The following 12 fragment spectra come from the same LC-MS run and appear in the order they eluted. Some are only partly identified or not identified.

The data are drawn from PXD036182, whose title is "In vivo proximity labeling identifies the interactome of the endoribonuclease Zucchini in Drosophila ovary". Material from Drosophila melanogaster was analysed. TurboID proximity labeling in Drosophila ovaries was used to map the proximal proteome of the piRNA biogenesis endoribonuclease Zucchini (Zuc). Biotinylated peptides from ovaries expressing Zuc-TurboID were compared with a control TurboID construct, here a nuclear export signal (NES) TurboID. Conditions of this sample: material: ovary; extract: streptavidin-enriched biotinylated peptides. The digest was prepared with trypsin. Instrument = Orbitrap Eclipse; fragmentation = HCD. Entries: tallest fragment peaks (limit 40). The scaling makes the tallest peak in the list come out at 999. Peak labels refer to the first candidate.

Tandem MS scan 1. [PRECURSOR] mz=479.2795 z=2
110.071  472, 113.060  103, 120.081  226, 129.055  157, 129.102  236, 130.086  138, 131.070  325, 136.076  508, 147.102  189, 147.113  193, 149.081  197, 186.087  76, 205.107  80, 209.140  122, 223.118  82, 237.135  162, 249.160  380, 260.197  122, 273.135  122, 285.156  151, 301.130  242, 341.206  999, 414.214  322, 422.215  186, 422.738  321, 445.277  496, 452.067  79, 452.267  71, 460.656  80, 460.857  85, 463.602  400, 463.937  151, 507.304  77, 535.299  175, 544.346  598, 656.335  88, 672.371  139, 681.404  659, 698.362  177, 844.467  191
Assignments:
immonium H 110.071
y1-H2O 129.102
y1-NH3 130.086
immonium Y 136.076
y1 147.113
int. GQ 186.087
int. HV-CO 209.140
int. HV 237.135
a2 249.160
y2 260.197
int. YH-CO 273.135
int. VGQ 285.156
int. YH 301.130
y6^2+ 341.206
b3 414.214
int. HVGQ 422.215
y7^2+ 422.738
y4 445.277
y5 544.346
y6 681.404
b6 698.362
y7 844.467
Peptide: IYHVGQIK
Estimated probability: 0.99

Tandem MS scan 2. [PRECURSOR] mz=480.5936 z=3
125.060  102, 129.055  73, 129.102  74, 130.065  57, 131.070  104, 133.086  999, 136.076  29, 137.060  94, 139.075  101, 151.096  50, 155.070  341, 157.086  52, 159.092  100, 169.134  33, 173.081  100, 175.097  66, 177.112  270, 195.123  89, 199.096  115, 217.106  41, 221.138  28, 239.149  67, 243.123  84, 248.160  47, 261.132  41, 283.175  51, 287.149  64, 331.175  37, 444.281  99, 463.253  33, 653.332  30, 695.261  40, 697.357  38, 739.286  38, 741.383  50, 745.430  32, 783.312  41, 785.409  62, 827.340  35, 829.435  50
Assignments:
y1-H2O 129.102
immonium W 159.092
y2 248.160
y4 444.281
Peptide: KFAFWSTQPVTK
Estimated probability: 0.60

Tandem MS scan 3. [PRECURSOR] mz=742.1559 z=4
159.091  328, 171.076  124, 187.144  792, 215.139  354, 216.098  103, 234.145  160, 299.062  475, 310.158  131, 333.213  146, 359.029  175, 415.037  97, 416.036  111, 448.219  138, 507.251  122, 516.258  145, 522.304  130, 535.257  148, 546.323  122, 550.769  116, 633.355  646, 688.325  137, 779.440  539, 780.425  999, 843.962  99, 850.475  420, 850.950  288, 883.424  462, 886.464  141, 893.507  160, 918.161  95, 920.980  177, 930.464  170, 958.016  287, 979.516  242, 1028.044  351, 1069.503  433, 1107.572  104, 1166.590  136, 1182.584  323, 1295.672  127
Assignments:
a2 187.144
b2 215.139
y2 234.145
y3 333.213
int. FSNV 448.219
y5 546.323
b6 633.355
y7 780.425
b15^2+ 843.962
y8 893.507
b17^2+ 958.016
b19-H2O^2+ 1028.044
Peptide: TIFGLTLEQKRNDAVIDASLFSNVVSK
Estimated probability: 0.90

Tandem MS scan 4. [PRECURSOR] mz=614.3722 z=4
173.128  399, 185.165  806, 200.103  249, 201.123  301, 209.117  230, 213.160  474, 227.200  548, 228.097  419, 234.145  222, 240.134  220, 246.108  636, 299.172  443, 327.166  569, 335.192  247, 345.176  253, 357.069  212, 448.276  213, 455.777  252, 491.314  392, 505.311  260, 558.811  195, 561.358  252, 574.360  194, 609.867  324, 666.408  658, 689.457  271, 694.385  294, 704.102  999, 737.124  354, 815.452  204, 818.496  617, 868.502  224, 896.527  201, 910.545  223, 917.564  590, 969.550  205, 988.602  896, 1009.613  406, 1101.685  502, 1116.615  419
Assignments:
int. TV-CO 173.128
int. VI-CO 185.165
int. TV 201.123
int. VI 213.160
b3-H2O 228.097
y2 234.145
b3 246.108
b4-H2O 327.166
y3 335.192
b4 345.176
y4 448.276
y5 561.358
p-H2O^4+ 609.867
y19^3+ 666.408
y6 689.457
y20^3+ 704.102
y21^3+ 737.124
y7 818.496
y8 917.564
y9 988.602
y10 1101.685
Peptide: SGTVIGIRGKDAVVLAVEKIITSK
Estimated probability: 0.99

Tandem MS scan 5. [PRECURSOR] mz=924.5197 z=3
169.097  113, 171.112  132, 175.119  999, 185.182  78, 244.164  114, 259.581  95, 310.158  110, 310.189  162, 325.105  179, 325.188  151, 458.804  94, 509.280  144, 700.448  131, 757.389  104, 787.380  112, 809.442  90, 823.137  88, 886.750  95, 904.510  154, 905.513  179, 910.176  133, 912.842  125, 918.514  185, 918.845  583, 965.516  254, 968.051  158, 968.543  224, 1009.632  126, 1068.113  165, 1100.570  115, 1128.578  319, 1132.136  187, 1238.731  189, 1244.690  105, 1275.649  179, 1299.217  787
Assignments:
int. GL 171.112
y1 175.119
b5 509.280
y6 700.448
p-H2O^3+ 918.514
p-NH3^3+ 918.845
b10 965.516
y17^2+ 968.051
y9-NH3 1009.632
y19^2+ 1068.113
b11 1128.578
y20^2+ 1132.136
y11-NH3 1238.731
b12 1275.649
b24^2+ 1299.217
Peptide: [-17.0265]-QAGLRQSLGAYFQLTQAVRLGNLKR
Estimated probability: 0.90

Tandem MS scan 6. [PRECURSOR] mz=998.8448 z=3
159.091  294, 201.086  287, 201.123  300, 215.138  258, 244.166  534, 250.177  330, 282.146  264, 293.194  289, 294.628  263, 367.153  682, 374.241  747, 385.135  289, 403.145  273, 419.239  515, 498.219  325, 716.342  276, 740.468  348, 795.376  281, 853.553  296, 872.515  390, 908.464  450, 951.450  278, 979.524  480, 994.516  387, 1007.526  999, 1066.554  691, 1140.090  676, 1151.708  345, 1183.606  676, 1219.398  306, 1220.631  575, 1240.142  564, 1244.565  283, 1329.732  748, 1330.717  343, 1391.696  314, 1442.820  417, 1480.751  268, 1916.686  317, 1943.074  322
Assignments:
y4 374.241
b4-H2O 385.135
b4 403.145
b5-H2O 498.219
b7 716.342
y9 872.515
y19^2+ 979.524
y21^2+ 1066.554
y22^2+ 1140.090
y23^2+ 1183.606
y24^2+ 1240.142
y13 1329.732
y14 1442.820
Peptide: SADELLSFSSGEESLLESQIKAIADAGVK
Estimated probability: 0.90

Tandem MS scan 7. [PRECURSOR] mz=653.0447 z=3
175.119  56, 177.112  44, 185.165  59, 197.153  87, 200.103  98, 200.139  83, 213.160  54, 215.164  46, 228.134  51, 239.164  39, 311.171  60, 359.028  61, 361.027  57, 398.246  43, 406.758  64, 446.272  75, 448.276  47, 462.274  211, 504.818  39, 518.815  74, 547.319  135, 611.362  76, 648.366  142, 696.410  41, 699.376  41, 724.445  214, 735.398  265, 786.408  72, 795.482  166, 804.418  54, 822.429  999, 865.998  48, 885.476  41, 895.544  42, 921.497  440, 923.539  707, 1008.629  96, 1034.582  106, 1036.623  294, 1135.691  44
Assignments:
y1 175.119
int. IV-CO 185.165
int. AQ 200.103
a2 200.139
int. IV 213.160
b2 228.134
b7^2+ 398.246
y4 446.272
b8^2+ 462.274
b9^2+ 518.815
y5 547.319
b5 611.362
y6 648.366
b6 724.445
y7 735.398
b7 795.482
y8-H2O 804.418
y8 822.429
a8 895.544
y9 921.497
b8 923.539
a9 1008.629
y10 1034.582
b9 1036.623
b10 1135.691
Peptide: NLNRLIAQIVSSTTASLR
Estimated probability: 0.99

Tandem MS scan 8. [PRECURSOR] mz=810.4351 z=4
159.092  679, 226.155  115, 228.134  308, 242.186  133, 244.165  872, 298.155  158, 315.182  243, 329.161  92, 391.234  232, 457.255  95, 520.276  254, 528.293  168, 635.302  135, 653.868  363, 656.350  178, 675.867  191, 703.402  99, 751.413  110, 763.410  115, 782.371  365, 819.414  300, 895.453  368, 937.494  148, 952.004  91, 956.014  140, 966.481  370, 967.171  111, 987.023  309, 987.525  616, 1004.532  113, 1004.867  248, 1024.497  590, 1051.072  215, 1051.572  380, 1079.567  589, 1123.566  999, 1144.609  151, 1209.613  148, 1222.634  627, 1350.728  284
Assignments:
b2 228.134
b14-H2O^2+ 763.410
y27^3+ 1004.532
y27^3+ isotope 1004.867
y11 1209.613
Peptide: VQLASAVEAERYILNMIKSGEIYASINQK
Estimated probability: 0.60
Probable co-eluting peptide: AAWKAQYFIKVVELFDEFPK, 3+, precursor 810.43. Ions: y2 244.165, b3 329.161, y3 391.234, b4 457.255, y4 520.276, b5 528.293, y5 635.302, b6 656.350, y6 782.371, b7 819.414, y7 895.453, b8 966.481, y8 1024.497, b9 1079.567, y9 1123.566, y10 1222.634, y11 1350.728

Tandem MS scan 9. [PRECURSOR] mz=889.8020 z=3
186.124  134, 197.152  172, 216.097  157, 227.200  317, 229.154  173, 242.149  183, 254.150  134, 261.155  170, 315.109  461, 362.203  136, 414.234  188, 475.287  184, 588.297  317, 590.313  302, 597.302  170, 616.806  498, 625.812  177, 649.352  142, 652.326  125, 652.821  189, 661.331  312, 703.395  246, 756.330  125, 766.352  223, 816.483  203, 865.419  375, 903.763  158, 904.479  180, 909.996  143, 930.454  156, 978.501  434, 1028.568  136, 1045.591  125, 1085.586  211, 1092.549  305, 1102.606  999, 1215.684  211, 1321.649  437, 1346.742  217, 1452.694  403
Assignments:
int. NT 216.097
y2 261.155
y3 362.203
y4 475.287
b10-H2O^2+ 588.297
y5 590.313
b10^2+ 597.302
b11-H2O^2+ 616.806
b11^2+ 625.812
b12-H2O^2+ 652.326
b12-NH3^2+ 652.821
b12^2+ 661.331
y6 703.395
b6 766.352
y7 816.483
b7 865.419
b8 978.501
y9-NH3 1028.568
y9 1045.591
y10-NH3 1085.586
b9 1092.549
y10 1102.606
y11 1215.684
b12 1321.649
y12 1346.742
b13 1452.694
Peptide: RYAM[+15.9949]LDVLNTGAMIGQTLIDLTNK
Estimated probability: 0.99

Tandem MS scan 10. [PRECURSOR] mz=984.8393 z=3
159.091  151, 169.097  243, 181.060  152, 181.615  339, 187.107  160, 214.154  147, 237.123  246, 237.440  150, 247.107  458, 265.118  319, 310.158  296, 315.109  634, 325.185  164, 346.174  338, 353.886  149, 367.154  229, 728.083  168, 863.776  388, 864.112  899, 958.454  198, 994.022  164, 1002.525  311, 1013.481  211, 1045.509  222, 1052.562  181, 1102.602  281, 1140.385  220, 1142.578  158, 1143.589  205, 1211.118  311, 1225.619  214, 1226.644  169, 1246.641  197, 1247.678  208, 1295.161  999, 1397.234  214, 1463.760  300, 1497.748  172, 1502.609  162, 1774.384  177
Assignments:
immonium W 159.091
a2 237.123
b2-H2O 247.107
b2 265.118
int. VPAG 325.185
b3-H2O 346.174
y22^3+ 863.776
y22^3+ isotope 864.112
y16-NH3^2+ 994.022
y16^2+ 1002.525
y18^2+ 1102.602
y20^2+ 1211.118
y21^2+ 1246.641
y10 1247.678
y22^2+ 1295.161
y12 1463.760
Peptide: YTVPAGC[+57.0215]TVIQWITDFSNRVQQLQK
Estimated probability: 0.90

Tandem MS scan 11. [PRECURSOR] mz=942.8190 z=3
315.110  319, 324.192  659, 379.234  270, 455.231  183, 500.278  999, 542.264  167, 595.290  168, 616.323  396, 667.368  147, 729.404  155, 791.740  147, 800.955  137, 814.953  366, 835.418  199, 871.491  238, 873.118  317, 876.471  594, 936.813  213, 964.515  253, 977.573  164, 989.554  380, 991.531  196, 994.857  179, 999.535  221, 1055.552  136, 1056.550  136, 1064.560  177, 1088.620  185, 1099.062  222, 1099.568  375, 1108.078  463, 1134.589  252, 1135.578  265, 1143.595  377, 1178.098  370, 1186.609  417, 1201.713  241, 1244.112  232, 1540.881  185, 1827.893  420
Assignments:
b3 324.192
b4 455.231
y8^2+ 500.278
b5 542.264
b6-H2O 595.290
p-H2O^3+ 936.813
y18-NH3^2+ 1055.552
y19-NH3^2+ 1099.062
y19-NH3^2+ isotope 1099.568
y20-NH3^2+ 1134.589
y21-NH3^2+ 1178.098
y21^2+ 1186.609
b17 1827.893
Peptide: [-17.0265]-QVLMSASEAAEMILRVDNIIRC[+57.0215]APR
Estimated probability: 0.60

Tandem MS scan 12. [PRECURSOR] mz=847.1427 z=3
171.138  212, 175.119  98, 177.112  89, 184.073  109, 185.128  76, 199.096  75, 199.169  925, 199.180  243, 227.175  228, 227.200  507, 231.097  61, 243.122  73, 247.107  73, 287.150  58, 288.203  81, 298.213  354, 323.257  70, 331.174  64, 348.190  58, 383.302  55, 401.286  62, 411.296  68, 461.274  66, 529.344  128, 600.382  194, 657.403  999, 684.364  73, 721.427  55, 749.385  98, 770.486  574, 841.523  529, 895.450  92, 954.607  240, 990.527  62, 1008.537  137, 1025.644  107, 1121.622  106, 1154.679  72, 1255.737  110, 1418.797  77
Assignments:
y1 175.119
int. IA 185.128
a2 199.180
b2 227.175
int. TE 231.097
y2 288.203
b3 298.213
int. ALY 348.190
a4 383.302
y3 401.286
b4 411.296
int. IALY 461.274
y4 529.344
y5 600.382
y6 657.403
b6 721.427
y7 770.486
y8 841.523
y9 954.607
b9-H2O 990.527
b9 1008.537
y10 1025.644
b10 1121.622
y11 1154.679
y12 1255.737
y13 1418.797
Peptide: LIALYFDTALYTEALALGAQLLR
Estimated probability: 0.99